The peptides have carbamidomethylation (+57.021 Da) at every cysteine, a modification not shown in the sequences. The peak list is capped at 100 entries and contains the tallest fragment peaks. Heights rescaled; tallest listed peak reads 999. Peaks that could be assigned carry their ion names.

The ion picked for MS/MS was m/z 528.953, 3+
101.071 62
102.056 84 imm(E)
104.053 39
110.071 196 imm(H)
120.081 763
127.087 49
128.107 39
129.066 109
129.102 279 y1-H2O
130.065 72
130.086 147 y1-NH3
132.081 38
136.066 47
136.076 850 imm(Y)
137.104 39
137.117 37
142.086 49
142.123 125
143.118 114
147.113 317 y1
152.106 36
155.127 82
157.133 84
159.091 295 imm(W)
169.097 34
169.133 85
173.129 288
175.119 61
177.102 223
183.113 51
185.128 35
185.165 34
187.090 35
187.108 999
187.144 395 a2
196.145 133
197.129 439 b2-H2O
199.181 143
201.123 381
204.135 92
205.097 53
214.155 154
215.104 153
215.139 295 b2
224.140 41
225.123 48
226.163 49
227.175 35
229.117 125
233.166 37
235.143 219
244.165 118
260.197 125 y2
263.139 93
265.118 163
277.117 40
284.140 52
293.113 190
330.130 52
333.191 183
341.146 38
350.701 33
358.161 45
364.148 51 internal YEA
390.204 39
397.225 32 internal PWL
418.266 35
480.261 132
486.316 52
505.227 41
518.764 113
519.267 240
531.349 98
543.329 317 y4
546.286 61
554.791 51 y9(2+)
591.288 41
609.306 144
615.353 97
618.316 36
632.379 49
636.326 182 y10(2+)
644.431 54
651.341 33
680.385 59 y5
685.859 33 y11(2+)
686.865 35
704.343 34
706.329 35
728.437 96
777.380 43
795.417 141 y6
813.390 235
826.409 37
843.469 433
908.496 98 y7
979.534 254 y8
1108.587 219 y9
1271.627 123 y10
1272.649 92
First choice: ITVYEALN(+0.98)HPWLK
Confidence in the match: 99%
Runners-up: none in contention
Elemental formula: C76H113N17O20 | Monoisotopic mass: 1583.8348 Da | Share of listed intensity explained: 37% | Bond coverage: 10 of 12 | Protein match: Peripheral plasma membrane protein CASK (CASK, O14936) | Position in protein: 265-277 | Organism: Homo sapiens | Measured neutral mass: 1583.837 Da | Stretches of unproven order: I1-T2, P10-W11

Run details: The sample comes from Homo sapiens. The sample was digested using trypsin. Ions fragmented via HCD.